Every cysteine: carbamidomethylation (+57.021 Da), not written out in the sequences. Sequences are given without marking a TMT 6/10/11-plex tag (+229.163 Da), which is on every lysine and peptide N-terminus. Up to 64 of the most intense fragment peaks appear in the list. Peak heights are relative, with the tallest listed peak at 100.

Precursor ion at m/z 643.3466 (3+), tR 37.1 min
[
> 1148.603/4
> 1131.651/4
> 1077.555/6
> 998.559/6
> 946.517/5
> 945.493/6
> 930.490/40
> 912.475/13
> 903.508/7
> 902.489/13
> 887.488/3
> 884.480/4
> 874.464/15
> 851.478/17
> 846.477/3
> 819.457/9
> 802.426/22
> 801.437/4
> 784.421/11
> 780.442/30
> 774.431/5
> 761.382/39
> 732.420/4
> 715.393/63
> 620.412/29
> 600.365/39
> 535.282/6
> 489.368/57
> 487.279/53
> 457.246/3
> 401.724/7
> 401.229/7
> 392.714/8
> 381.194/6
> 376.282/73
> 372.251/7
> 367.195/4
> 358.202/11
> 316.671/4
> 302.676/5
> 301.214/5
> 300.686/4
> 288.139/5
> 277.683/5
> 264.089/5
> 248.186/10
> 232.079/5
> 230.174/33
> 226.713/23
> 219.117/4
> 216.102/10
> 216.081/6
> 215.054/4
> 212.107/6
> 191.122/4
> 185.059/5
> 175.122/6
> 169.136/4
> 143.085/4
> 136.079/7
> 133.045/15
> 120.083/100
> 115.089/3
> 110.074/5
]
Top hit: AADLDSQFACMLK (prob. 99%)
Chemical formula: C78[13C]8H140N18[15N]2O25S2 | Bonds covered: 12 of 12
Peak labels: 120.08 (Imm-F) | 133.05 (Imm-C(cam)) | 191.12 (internal-FA-CO) | 216.10 (internal-SQ) | 219.12 (internal-FA) | 230.17 (whole tag) | 232.08 (internal-AC) | 301.21 (b1) | 372.25 (b2) | 376.28 (y1) | 487.28 (b3) | 489.37 (y2) | 600.37 (b4) | 620.41 (y3) | 715.39 (b5) | 774.43 (a6) | 780.44 (y4) | 784.42 (b6-H2O) | 802.43 (b6) | 851.48 (y5) | 902.49 (a7) | 912.48 (b7-H2O) | 930.49 (b7) | 998.56 (y6) | 1077.56 (b8) | 1148.60 (b9)

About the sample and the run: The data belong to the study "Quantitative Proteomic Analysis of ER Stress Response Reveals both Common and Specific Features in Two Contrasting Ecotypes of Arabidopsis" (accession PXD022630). The sample was prepared from Arabidopsis thaliana. Experimental condition: material: whole seedlings. The protein sample was treated with trypsin for digestion. Instrument and fragmentation method: Q Exactive, HCD.